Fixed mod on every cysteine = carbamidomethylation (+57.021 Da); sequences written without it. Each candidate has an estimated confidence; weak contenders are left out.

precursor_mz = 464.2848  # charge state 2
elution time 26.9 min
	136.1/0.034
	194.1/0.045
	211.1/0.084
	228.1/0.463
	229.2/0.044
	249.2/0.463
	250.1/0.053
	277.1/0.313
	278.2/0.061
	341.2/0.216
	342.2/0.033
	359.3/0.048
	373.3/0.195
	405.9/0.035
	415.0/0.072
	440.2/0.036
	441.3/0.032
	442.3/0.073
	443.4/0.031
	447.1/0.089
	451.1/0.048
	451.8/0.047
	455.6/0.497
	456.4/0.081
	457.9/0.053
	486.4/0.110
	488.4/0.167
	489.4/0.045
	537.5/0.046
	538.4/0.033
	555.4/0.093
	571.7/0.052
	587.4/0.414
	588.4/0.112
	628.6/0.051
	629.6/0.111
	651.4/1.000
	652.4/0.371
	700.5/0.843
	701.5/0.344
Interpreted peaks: 211.1 -> b2-NH3, 228.1 -> b2, 341.2 -> b3, 373.3 -> y3, 415.0 -> y7++, 442.3 -> b4, 455.6 -> parent-H2O++, 486.4 -> y4, 537.5 -> b5-H2O, 555.4 -> b5, 587.4 -> y5, 588.4 -> y5 isotope, 700.5 -> y6, 701.5 -> y6 isotope
Assignment: VQLTLPTR
P(correct): 99%
Error: +0.1 ppm
Bonds covered: 5 of 7
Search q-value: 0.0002
Protein match: Aspartate carbamoyltransferase regulatory subunit (B2M23_05790, A0AAC9W2N8)
Residues: 88-95
Organism: Eubacterium limosum
Precursor neutral mass: 926.555 Da

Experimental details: In terms of species, the sample is from Eubacterium limosum. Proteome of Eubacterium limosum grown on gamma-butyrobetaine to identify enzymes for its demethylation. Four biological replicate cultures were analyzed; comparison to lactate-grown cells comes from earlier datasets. Sample conditions: strain: ATCC 8486; genome: CP019962.1; material: cells; treatment: gamma-butyrobetaine as growth substrate; dose: 50 mM; medium: defined anaerobic low salt medium. The peptides come from proteins digested with trypsin. Instrument | Orbitrap Fusion. MS2 resolution: low (0.5 m/z tolerance).